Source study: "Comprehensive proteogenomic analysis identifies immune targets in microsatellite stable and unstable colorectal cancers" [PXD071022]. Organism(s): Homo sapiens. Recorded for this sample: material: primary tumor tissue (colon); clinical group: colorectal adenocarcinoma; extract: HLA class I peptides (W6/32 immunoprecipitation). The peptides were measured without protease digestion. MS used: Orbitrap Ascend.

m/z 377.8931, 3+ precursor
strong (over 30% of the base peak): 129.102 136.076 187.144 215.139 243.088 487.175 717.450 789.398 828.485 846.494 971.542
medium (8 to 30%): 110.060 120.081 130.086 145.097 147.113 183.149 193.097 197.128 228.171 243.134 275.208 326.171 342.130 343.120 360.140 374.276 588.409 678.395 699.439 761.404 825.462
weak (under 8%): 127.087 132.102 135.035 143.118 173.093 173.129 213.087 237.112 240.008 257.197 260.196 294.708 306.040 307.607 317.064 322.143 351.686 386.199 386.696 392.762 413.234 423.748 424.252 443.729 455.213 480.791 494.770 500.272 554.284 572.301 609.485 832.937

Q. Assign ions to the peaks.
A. {"y(1) +K": 147.113, "y(2) +K": 275.208, "y(3) +V": 374.276, "y(5) +TL": 588.409, "y(5)^2+": 294.708, "y(6) +E": 717.450, "y(7) +E": 846.494, "y(7)^2+": 423.748, "b(2) +AT": 173.093, "y(1)-H2O": 129.102, "y(1)-NH3": 130.086, "y(2)-H2O": 257.197, "y(6)-H2O": 699.439, "y(7)-H2O": 828.485, "a(2)": 145.097, "int(EET-H2O)": 342.130, "int(EET)": 360.140}

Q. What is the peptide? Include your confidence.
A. ATLEETLVKK
Conf.: very high